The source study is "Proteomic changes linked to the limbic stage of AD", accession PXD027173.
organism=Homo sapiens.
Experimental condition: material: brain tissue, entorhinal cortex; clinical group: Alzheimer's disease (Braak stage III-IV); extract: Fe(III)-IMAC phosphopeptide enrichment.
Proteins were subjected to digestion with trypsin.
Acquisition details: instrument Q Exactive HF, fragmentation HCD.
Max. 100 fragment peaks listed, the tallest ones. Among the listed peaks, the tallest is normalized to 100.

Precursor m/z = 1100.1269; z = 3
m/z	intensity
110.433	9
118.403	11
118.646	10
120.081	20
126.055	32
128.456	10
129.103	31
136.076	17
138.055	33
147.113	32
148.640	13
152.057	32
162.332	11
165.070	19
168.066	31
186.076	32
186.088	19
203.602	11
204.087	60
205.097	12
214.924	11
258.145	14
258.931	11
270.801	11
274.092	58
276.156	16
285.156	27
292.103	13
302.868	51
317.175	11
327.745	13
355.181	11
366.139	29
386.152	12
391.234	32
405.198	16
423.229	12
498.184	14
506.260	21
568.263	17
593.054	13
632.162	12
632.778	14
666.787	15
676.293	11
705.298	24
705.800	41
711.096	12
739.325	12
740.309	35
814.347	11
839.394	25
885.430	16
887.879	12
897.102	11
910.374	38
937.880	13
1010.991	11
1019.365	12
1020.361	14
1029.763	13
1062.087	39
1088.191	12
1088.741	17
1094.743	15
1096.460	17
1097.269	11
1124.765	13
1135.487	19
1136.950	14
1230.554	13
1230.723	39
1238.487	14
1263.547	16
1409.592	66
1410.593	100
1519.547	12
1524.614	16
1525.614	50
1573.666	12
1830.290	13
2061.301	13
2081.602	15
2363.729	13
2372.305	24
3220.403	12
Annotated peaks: 120.08 -> imm F; 129.10 -> y1-H2O; 136.08 -> imm Y; 147.11 -> y1; 391.23 -> y3; 506.26 -> y4; 666.79 -> b11-H2O^2; 705.30 -> y12^2; 705.80 -> y12^2 iso1; 814.35 -> b13^2; 887.88 -> b14^2; 910.37 -> b7; 1096.46 -> y9; 1135.49 -> b9; 1263.55 -> b10; 1409.59 -> y12; 1410.59 -> y12 iso1; 1524.61 -> y13
Proposed peptide: M(ox)QES(ph)PKLPQQSYNFDPDTC(cam)DESVDPFK
Confidence: 90%
Modified residues: oxidation on M1, phosphorylation on S4 and carbamidomethylation on C19; Formula: C138H205N34O54PS2; Error: +2.1 ppm; Matched intensity: 29%; Bonds covered: 10 of 26